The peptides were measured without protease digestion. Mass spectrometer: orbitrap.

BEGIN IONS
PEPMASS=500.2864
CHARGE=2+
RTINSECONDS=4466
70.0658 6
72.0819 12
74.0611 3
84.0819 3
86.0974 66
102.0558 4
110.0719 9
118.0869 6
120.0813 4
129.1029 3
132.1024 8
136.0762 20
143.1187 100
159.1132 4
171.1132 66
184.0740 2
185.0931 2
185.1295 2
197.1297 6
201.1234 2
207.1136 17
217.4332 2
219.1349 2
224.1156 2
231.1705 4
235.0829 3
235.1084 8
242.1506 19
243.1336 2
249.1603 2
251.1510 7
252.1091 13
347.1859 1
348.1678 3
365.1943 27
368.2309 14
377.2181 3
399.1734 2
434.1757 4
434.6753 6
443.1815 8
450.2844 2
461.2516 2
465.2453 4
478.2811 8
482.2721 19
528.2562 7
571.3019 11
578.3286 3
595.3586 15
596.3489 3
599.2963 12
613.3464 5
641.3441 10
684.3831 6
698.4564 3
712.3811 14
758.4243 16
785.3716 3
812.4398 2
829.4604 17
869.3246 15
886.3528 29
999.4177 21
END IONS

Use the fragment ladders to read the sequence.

The precursor sits at m/z 500.2864 with charge 2+, so the neutral mass is 998.558 Da.

The y series is read from the C-terminus and starts from water plus a proton (19.018):
y1 118.0869: +99.0691 = V
y2 231.1705: +113.0836 = L/I
y3 368.2309: +137.0604 = H
y4 482.2721: +114.0412 = N
y5 595.3586: +113.0865 = L/I
y6 758.4243: +163.0657 = Y
y7 829.4604: +71.0361 = A
MH+ - last y ion: 170.11 = a gap that fits A + V, or G + L/I (order open)

With a proton (1.007) as the starting point, the b ladder from the N-terminus reads:
b2 171.1132: +170.1059 = a gap that fits A + V, or G + L/I (order open)
b3 242.1506: +71.0374 = A

Together the steps give <170.1059>AYLNHLV, with each open stretch written as its mass. L stands for leucine or isoleucine, which have the same mass.

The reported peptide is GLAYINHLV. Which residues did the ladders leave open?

Gap 170.1059 -> GL (170.106)
Its calculated mass is 998.555 Da, and the precursor gives 998.558.

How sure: secure
Peak labels: 72.08 -> immonium V, 86.10 -> immonium L/I, 110.07 -> immonium H, 118.09 -> y1, 136.08 -> immonium Y, 143.12 -> a2, 171.11 -> b2, 185.13 -> internal LA, 207.11 -> internal AY-CO, 224.12 -> internal NH-CO, 231.17 -> y2, 235.11 -> internal AY, 242.15 -> b3, 251.15 -> internal HL, 252.11 -> internal NH, 365.19 -> internal INH, 368.23 -> y3, 465.25 -> y4-NH3, 478.28 -> internal INHL, 482.27 -> y4, 528.26 -> internal YINH, 578.33 -> y5-NH3, 595.36 -> y5, 758.42 -> y6, 812.44 -> y7-NH3, 829.46 -> y7